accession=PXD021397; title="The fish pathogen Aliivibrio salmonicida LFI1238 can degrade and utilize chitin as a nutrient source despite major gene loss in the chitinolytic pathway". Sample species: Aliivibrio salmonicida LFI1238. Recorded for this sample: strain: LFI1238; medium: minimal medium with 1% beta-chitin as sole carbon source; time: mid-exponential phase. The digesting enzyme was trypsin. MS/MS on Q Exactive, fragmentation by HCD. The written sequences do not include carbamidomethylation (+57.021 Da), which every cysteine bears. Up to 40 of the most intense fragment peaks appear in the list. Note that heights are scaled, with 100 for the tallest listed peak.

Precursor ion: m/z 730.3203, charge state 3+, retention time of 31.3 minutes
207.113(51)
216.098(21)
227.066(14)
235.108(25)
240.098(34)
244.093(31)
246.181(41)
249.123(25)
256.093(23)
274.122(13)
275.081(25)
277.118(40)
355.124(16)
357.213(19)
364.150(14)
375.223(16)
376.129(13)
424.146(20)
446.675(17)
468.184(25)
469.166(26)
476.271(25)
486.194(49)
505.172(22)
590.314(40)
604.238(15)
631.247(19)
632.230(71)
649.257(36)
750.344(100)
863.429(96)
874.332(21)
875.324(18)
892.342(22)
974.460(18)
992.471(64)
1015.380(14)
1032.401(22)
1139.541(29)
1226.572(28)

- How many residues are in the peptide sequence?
  The peptide has 18 residues.

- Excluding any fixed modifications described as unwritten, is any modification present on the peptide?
  No reportable modification.

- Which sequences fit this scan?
  QQDNYQDASFELCNTEVK [99%]

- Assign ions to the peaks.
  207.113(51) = internal SF-CO
216.098(21) = internal NT
227.066(14) = none
235.108(25) = internal SF
240.098(34) = b2-NH3+
244.093(31) = internal QD
246.181(41) = y2+
249.123(25) = internal FE-CO
256.093(23) = none
274.122(13) = internal LC
275.081(25) = internal CN
277.118(40) = internal FE
355.124(16) = b3-NH3+
357.213(19) = y3-H2O+
364.150(14) = internal SFE
375.223(16) = y3+
376.129(13) = internal CNT
424.146(20) = none
446.675(17) = none
468.184(25) = b4-H2O+
469.166(26) = b4-NH3+
476.271(25) = y4+
486.194(49) = b4+
505.172(22) = internal CNTE
590.314(40) = y5+
604.238(15) = none
631.247(19) = b5-H2O+
632.230(71) = b5-NH3+
649.257(36) = b5+
750.344(100) = y6+
863.429(96) = y7+
874.332(21) = b7-H2O+
875.324(18) = b7-NH3+
892.342(22) = b7+
974.460(18) = y8-H2O+
992.471(64) = y8+
1015.380(14) = none
1032.401(22) = b9-H2O+
1139.541(29) = y9+
1226.572(28) = y10+

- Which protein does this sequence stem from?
  Lipoprotein (VSAL_I0919, B6EI93), residues 23 to 40.

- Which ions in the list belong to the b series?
  b4, b5 and b7.

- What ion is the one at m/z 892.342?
  m/z 892.342 represents b7+, namely the first 7 residues (QQDNYQD), charge 1+.

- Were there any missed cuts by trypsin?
  None.